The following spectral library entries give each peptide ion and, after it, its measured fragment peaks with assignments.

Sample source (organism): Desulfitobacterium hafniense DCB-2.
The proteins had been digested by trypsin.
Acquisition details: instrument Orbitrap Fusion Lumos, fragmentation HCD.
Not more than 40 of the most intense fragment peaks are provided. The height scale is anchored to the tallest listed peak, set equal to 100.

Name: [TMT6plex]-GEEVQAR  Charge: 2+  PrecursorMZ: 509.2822
101.071 = 8 imm. Q
112.087 = 6 imm. R-NH3
114.067 = 4
115.087 = 4
116.071 = 8
158.093 = 24 y1-NH3
175.120 = 50 y1
183.114 = 6
200.140 = 5 int VQ-CO
228.135 = 5 int VQ
229.130 = 11 y2-NH3
230.171 = 16 intact tag
246.157 = 8 y2
287.193 = 6 b1
339.179 = 7
340.163 = 8
357.190 = 6 y3-NH3
374.216 = 5 y3
388.241 = 7 a2
416.236 = 21 b2
473.285 = 24 y4
517.285 = 21 a3
545.279 = 100 b3
602.328 = 16 y5
616.353 = 17 a4
644.348 = 59 b4
661.374 = 9
731.370 = 6 y6
744.412 = 11 a5
772.407 = 42 b5
788.392 = 21
790.379 = 7
798.423 = 4
842.403 = 17
843.446 = 7 b6
845.413 = 13
859.429 = 61
860.429 = 69
862.439 = 37
863.437 = 52
Certainty: very high, 99%

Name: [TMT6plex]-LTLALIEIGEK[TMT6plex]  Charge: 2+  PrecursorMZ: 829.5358
173.150 = 6
178.248 = 11
178.254 = 100
188.160 = 8
215.140 = 6 int TL
230.171 = 75 intact tag
230.178 = 7
315.262 = 17 a1
343.256 = 28 b1
355.708 = 8
376.278 = 22 y1
426.295 = 6 b2-H2O
427.258 = 8 int ALIE
444.305 = 43 b2
472.298 = 7
505.320 = 9 y2
529.394 = 14 a3
539.378 = 7 b3-H2O
557.389 = 33 b3
562.342 = 30 y3
628.426 = 71 b4
645.343 = 11
675.427 = 22 y4
710.533 = 6
741.510 = 57 b5
804.471 = 30 y5
854.596 = 26 b6
917.557 = 20 y6
983.637 = 37 b7
1030.639 = 17 y7
1096.722 = 10 b8
1101.679 = 7 y8
1214.761 = 13 y9
1304.612 = 6
1315.805 = 14 y10
1382.480 = 6
1428.893 = 7
1499.939 = 7
1502.938 = 9
1503.929 = 9
Certainty: very high, 99%